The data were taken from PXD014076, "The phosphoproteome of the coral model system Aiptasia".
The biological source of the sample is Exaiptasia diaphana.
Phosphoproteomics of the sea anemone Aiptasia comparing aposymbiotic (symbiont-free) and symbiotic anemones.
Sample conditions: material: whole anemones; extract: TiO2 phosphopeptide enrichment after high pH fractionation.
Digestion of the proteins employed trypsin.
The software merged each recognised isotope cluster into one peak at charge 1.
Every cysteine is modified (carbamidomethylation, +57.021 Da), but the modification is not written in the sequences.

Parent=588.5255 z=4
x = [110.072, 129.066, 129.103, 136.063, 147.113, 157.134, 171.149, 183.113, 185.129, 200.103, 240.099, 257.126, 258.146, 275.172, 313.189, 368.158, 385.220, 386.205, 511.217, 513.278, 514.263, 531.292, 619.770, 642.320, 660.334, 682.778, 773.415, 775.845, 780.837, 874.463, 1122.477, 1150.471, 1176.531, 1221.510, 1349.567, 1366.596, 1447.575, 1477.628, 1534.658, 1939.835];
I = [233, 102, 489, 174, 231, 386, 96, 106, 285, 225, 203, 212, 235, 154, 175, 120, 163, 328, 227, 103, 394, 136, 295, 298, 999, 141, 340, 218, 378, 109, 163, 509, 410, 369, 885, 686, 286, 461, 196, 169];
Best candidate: IAQVEAQNEEAQQTIEQQQK + a calcium ion in place of two protons (+37.947 Da) (site open)
Certainty: very likely, 90%
Species: Exaiptasia diaphana; Observed mass: 2350.073 Da
Peak annotations: y1 +K (147.113) | y2 +Q (275.172) | y4 +QQ (531.292) | y5 +E (660.334) | y6 +I (773.415) | y7 +T (874.463) | y16 (1939.835) | b2 +IA (185.129) | b3 +Q (313.189) | b10 (1150.471) | b11 +A (1221.510) | b12 +Q (1349.567) | b13 +Q (1477.628) | y1-H2O (129.103) | y2-NH3 (258.146) | y3-H2O (385.220) | y3-NH3 (386.205) | y4-H2O (513.278) | y4-NH3 (514.263) | y5-H2O (642.320) | a2 (157.134) | a10 (1122.477) | internal AQ (200.103) | internal QQ (257.126)